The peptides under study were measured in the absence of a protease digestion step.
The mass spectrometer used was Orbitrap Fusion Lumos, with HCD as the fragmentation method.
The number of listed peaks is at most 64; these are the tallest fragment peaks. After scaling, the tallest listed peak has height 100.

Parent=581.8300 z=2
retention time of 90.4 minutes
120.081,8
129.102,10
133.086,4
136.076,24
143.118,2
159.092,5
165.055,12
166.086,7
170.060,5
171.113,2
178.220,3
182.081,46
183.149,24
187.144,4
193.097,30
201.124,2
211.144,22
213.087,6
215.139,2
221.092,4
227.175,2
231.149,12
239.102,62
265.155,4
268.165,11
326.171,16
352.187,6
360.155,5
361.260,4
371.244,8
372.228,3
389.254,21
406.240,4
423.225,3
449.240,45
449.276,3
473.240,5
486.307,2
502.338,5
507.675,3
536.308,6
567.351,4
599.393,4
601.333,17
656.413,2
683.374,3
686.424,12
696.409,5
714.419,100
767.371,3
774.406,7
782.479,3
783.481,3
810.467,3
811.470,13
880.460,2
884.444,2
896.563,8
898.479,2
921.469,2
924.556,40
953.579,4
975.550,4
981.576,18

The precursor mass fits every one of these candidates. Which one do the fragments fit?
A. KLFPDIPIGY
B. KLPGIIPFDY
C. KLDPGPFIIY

Best fit: A
Matches (b and y ions) = 14 for A, 3 for B and 3 for C.

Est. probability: 99%
Fragment ions:
* 120.081 = F immonium
* 136.076 = Y immonium
* 143.118 = int. IG-CO
* 171.113 = int. IG
* 182.081 = y1
* 183.149 = int. IP-CO
* 211.144 = int. IP
* 213.087 = int. PD
* 221.092 = y2-H2O
* 239.102 = y2
* 268.165 = int. PIG
* 326.171 = int. PDI
* 352.187 = y3
* 360.155 = int. FPD
* 361.260 = a3
* 371.244 = b3-H2O
* 372.228 = b3-NH3
* 389.254 = b3
* 406.240 = b7++
* 423.225 = int. PDIP
* 449.240 = y4
* 473.240 = int. LFPD
* 486.307 = b4
* 536.308 = int. PDIPI
* 601.333 = b5
* 686.424 = a6
* 696.409 = b6-H2O
* 714.419 = b6
* 774.406 = y7
* 783.481 = a7
* 811.470 = b7
* 896.563 = a8
* 921.469 = y8
* 924.556 = b8
* 953.579 = a9
* 981.576 = b9